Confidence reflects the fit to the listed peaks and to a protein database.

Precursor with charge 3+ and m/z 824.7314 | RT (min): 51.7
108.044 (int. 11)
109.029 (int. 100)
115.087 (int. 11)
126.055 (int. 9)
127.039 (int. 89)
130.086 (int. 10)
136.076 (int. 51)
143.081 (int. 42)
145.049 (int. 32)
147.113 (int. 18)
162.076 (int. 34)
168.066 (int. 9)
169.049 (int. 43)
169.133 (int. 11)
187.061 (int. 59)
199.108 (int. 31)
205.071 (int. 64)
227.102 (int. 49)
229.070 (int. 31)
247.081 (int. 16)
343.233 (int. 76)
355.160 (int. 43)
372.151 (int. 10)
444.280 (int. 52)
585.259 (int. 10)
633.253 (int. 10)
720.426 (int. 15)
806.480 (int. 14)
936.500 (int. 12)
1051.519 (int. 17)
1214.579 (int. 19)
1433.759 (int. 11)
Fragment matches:
343.233: y3+
444.280: y4+
136.076: imm. Y
355.160: int PEQ
143.081: b2+
1214.579: y10+
147.113: y1+
1051.519: y9+
720.426: y6+
936.500: y8+
115.087: a2+
130.086: y1-NH3+
585.259: b8-H2O+
633.253: int PEQYD
Putative peptide: AAASSGSAVTTPEQYDSEYLTPVK - 90%
Modified residues: none | Precursor mass error: +0.8 ppm | Explained intensity: 38% | Bonds covered: 8 of 23 | Protein: Aspergillopepsin-1 (pepA, P41748) | Location: 68-91 | Neutral mass: 2471.172 Da | Stretches of unproven order: A3-Q14, S17-E18, Y19-L20, P22-V23

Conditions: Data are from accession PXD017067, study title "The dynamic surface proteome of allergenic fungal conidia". Digestion enzyme: trypsin. The data come from Q Exactive.